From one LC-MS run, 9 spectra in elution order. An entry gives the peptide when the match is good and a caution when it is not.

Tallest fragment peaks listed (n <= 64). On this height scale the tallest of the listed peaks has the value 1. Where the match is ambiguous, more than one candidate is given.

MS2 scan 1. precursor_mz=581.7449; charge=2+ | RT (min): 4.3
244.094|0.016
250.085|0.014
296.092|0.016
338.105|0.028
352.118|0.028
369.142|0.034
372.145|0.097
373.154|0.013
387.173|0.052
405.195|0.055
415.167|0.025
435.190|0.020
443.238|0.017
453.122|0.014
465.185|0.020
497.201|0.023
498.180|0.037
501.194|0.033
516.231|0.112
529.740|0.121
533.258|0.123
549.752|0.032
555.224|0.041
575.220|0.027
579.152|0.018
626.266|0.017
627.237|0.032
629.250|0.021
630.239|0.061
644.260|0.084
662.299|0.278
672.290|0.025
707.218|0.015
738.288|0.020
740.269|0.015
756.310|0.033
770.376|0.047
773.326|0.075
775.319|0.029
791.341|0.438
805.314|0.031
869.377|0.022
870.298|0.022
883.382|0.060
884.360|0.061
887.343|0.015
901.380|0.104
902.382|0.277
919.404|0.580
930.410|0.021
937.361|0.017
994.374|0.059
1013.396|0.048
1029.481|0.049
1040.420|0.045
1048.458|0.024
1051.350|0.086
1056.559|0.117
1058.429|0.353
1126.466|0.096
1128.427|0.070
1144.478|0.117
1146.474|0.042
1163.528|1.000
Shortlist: {"NEQEEQEEK": 0.99}
Chemical formula: C45H71N13O23; Calculated mass: 1161.4786 Da; Mass error: -2.9 ppm; Share of listed intensity explained: 43%; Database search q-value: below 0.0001
Fragment ions: 919.404 [y7], 791.341 [y6], 662.299 [y5], 902.382 [y7-NH3], 533.258 [y4], 516.231 [y4-NH3], 901.380 [y7-H2O], 372.145 [b3], 773.326 [y6-H2O], 630.239 [b5], 405.195 [y3], 387.173 [y6-H2O^2+], 501.194 [b4], 1048.458 [y8], 870.298 [b7-NH3], 244.094 [b2], 887.343 [b7]

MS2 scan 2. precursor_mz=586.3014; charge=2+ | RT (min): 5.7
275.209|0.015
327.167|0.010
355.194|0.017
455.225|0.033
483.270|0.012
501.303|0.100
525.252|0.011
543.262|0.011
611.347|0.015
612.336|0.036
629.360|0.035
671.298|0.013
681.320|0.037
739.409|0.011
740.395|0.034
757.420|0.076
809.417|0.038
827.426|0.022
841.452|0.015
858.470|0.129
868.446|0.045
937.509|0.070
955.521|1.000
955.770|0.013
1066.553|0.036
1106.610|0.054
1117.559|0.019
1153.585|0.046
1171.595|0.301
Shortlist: {"SEPTQQPEKK": 0.99}
Chemical formula: C49H82N14O19; Calculated mass: 1170.5881 Da; Mass error: +0.2 ppm; Share of listed intensity explained: 87%; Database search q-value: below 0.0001
Fragment ions: 955.521 [y8], 1171.595 [precursor], 858.470 [y7], 501.303 [y4], 757.420 [y6], 937.509 [y8-H2O], 681.320 [internal-PTQQPE], 1066.553 [y9-H2O], 612.336 [y5-NH3], 629.360 [y5], 740.395 [y6-NH3], 455.225 [internal-PTQQ], 611.347 [y5-H2O], 841.452 [y7-NH3], 275.209 [y2], 671.298 [b6], 739.409 [y6-H2O], 327.167 [internal-PTQ]

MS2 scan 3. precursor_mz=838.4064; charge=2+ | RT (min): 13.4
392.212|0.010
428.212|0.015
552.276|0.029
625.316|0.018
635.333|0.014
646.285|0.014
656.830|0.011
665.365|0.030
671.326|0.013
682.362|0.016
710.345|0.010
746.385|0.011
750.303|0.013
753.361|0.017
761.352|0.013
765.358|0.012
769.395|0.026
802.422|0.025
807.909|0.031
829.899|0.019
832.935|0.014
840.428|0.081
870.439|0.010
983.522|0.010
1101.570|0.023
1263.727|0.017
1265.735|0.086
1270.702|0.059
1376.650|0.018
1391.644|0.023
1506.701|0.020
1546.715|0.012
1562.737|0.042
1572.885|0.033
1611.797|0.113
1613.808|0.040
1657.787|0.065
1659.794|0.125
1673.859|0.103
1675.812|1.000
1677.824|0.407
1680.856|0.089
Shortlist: {"LGEQM(ox)ADLHLYNQK": 0.90}
Chemical formula: C72H114N20O24S; Calculated mass: 1674.8036 Da; Mass error: -3.2 ppm; Share of listed intensity explained: 45%; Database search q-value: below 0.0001
Fragment ions: 1675.812 [precursor], 1562.737 [y13], 665.365 [y5], 552.276 [y4], 802.422 [y6], 1101.570 [y9], 829.899 [precursor-NH3^2+], 1376.650 [y11], 753.361 [y12^2+], 428.212 [b4], 646.285 [b6], 765.358 [b13^2+]

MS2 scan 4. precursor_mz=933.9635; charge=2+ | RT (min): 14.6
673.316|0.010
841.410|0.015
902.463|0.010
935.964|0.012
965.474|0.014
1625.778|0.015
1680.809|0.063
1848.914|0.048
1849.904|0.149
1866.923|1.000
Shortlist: {"QLTSQDTKPTC(cam)LAEFK": 0.60}
Fragment ions: 1866.923 [precursor], 1625.778 [y14], 965.474 [y8], 673.316 [b6], 902.463 [b8]

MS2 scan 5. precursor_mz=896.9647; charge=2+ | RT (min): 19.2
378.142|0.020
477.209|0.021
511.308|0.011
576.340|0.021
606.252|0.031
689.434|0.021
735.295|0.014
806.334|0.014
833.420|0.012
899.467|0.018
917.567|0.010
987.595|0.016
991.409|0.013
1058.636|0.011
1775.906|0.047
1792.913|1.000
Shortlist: {"(pyro)-QHEVEEAANILTATRK": 0.90}
Chemical formula: C76H125N23O27; Calculated mass: 1791.9115 Da; Mass error: +1.9 ppm; Share of listed intensity explained: 92%; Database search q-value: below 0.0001
Fragment ions: 1792.913 [precursor], 606.252 [b5], 477.209 [b4], 576.340 [y5], 689.434 [y6], 378.142 [b3], 987.595 [y9], 806.334 [b7], 735.295 [b6], 991.409 [b9], 1058.636 [y10]

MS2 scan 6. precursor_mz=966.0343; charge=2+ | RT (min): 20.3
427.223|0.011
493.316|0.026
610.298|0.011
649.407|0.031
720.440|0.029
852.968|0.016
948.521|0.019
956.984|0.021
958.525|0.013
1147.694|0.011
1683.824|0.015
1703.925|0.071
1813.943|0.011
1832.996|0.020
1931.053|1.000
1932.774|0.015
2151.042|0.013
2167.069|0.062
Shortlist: {"VQGGALEESQLVAGVAFKK": 0.90}
Chemical formula: C86H143N23O27; Calculated mass: 1930.0524 Da; Mass error: +0.9 ppm; Share of listed intensity explained: 12%; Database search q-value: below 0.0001
Fragment ions: 1703.925 [y17], 649.407 [y6], 720.440 [y7], 493.316 [y4], 1147.694 [y11]

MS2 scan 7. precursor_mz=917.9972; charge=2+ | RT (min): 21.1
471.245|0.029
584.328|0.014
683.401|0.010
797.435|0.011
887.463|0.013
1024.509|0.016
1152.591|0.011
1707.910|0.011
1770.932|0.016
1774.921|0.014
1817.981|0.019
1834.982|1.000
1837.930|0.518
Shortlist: {"LEDLIVKDGLTDVYNK": 0.90}
Chemical formula: C82H135N19O28; Calculated mass: 1833.9724 Da; Mass error: +4.1 ppm; Share of listed intensity explained: 64%; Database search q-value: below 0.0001
Fragment ions: 1834.982 [precursor], 471.245 [b4], 1024.509 [y9], 584.328 [b5], 1152.591 [y10], 683.401 [b6]

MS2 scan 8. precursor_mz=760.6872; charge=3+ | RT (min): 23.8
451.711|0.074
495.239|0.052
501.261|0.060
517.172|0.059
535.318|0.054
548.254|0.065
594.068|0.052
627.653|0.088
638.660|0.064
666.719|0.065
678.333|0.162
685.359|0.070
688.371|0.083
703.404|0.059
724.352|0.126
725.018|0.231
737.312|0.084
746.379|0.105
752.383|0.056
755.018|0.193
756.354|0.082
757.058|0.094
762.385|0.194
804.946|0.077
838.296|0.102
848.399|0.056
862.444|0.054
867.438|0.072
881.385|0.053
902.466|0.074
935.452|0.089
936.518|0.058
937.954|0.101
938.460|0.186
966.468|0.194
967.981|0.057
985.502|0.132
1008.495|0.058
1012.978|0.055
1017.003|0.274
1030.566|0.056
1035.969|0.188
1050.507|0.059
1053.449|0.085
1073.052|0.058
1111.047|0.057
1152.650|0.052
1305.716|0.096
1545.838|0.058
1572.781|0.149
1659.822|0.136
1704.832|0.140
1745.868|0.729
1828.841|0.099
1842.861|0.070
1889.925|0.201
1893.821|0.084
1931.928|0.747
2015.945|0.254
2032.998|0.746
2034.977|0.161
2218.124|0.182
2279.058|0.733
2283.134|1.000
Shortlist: {"SC(cam)TGESSENGLEDIDRILER": 0.90}
Chemical formula: C90H150N28O39S; Calculated mass: 2279.0336 Da; Mass error: +2.7 ppm; Share of listed intensity explained: 39%; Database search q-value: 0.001
Fragment ions: 1931.928 [y17], 2032.998 [y18], 1745.868 [y15], 1017.003 [y18^2+], 2015.945 [y18-NH3], 966.468 [y17^2+], 755.018 [precursor-NH3^3+], 938.460 [y16^2+ isotope], 678.333 [y18^3+], 838.296 [b8], 937.954 [y16^2+], 1053.449 [b19^2+], 517.172 [b5-H2O], 1008.495 [y18-NH3^2+]

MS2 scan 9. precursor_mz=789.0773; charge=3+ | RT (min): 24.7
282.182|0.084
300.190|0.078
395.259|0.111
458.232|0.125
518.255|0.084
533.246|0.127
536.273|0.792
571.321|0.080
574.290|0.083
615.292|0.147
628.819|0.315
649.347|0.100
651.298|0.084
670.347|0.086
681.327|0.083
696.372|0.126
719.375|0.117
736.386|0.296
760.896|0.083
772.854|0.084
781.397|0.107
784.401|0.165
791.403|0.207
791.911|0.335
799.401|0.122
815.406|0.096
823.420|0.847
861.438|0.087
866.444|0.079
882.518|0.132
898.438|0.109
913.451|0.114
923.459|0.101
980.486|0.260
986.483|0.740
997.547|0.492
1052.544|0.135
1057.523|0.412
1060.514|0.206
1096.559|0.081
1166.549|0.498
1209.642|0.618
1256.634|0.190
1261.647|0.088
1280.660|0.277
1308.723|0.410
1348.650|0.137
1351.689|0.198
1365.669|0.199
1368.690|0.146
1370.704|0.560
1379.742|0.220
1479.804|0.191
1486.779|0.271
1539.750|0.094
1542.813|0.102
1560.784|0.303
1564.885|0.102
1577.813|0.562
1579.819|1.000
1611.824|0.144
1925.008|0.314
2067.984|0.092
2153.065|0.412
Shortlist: {"LVVDLKDVDPDVAYSSIPYEK": 0.99}
Chemical formula: C108H169N23O36; Calculated mass: 2364.2101 Da; Mass error: +0.0 ppm; Share of listed intensity explained: 42%; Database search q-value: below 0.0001
Fragment ions: 823.420 [y7], 536.273 [y4], 986.483 [y8], 1209.642 [b11], 997.547 [b9], 1057.523 [y9], 2153.065 [y19], 1308.723 [b12], 736.386 [y6], 1379.742 [b13], 1368.690 [y12], 1611.824 [b15-H2O], 882.518 [b8], 719.375 [y6-NH3], 913.451 [y16^2+], 1542.813 [b14], 649.347 [y5], 815.406 [b15^2+], 518.255 [y4-H2O]
Looks chimeric with: VLSIGEGGFWEGTVK (2+, m/z 789.92): 300.190 [b3], 866.444 [y7], 923.459 [y8], 980.486 [y9], 1166.549 [y11]

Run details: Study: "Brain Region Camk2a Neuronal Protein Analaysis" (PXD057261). Sample species: Mus musculus. Experimental condition: extract: BONCAT-labelled protein enrichment (DBCO beads). The protease here was trypsin. Acquisition instrument: timsTOF Pro.